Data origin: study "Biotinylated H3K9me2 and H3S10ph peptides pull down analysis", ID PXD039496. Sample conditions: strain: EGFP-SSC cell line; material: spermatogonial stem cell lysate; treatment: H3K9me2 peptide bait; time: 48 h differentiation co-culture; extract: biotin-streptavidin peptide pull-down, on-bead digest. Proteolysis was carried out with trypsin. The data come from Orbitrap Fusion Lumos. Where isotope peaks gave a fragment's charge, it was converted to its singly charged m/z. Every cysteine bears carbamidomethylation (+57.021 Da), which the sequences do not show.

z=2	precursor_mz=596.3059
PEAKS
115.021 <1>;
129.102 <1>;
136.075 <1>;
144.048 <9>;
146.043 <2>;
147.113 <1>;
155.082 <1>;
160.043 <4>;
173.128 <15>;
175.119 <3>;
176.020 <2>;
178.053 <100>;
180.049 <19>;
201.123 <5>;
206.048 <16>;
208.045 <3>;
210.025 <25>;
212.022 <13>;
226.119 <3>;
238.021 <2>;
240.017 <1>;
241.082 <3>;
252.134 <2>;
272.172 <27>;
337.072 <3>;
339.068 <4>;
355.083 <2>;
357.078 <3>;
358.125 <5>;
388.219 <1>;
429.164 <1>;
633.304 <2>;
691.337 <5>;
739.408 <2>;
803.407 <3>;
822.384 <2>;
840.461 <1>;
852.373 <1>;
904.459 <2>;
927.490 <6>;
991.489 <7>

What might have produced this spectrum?
SISTGLM[Oxidation]VDPR
Chance of being right: 0.99

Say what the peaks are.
[(173.128, "a(2)"), (175.119, "y(1)"), (201.123, "b(2)"), (272.172, "y(2)"), (633.304, "y(5)"), (739.408, "y(7)-CH4SO"), (803.407, "y(7)"), (840.461, "y(8)-CH4SO"), (904.459, "y(8)"), (927.490, "y(9)-CH4SO"), (991.489, "y(9)")]

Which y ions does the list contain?
y1, y2, y5, y7, y8 and y9.

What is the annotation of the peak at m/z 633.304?
What appears at m/z 633.304 is y(5), namely the last 5 residues (MVDPR), charge 1+.

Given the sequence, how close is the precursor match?
m/z calculated: 596.3055. Resulting error: +0.6 ppm.

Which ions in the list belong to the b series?
b2.